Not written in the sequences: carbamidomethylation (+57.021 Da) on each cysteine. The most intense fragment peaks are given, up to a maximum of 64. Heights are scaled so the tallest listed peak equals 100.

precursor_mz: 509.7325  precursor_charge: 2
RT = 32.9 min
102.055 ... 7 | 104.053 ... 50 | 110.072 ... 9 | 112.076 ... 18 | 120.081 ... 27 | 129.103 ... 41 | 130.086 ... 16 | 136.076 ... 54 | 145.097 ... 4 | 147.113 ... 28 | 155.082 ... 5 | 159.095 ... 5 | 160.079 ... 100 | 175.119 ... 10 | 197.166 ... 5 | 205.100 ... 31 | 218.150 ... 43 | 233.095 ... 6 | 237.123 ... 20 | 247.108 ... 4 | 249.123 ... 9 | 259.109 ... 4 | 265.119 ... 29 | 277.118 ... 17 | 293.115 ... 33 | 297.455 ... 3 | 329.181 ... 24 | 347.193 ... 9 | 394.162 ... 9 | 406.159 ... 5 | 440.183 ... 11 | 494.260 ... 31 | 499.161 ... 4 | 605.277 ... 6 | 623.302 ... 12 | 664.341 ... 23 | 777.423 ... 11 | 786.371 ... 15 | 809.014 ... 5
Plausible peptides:
1. MTYEFEAK, 99%
PTMs: none
Formula: C46H67N9O15S
Theoretical neutral mass: 1017.4477 Da
Mass error: +2.7 ppm
Matched intensity: 72%
Precursor neutral mass: 1017.450 Da
Peak assignments:
mz,ion
147.11,y1
218.15,y2
347.19,y3
494.26,y4
623.30,y5
786.37,y6
233.10,b2
129.10,y1-H2O
130.09,y1-NH3
329.18,y3-H2O
205.10,a2
237.12,int. TY-CO
247.11,int. TY-H2O
249.12,int. EF-CO
259.11,int. EF-H2O
265.12,int. TY
277.12,int. EF
293.12,int. YE
394.16,int. TYE
406.16,int. EFE
440.18,int. YEF
102.06,imm E
104.05,imm M
120.08,imm F
136.08,imm Y

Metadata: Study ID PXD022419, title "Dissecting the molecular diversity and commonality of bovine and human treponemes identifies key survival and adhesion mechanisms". Recorded for this sample: organism: Treponema pedis; material: cell pellet. Protein digestion was performed with trypsin. Instrument for these spectra: Q Exactive.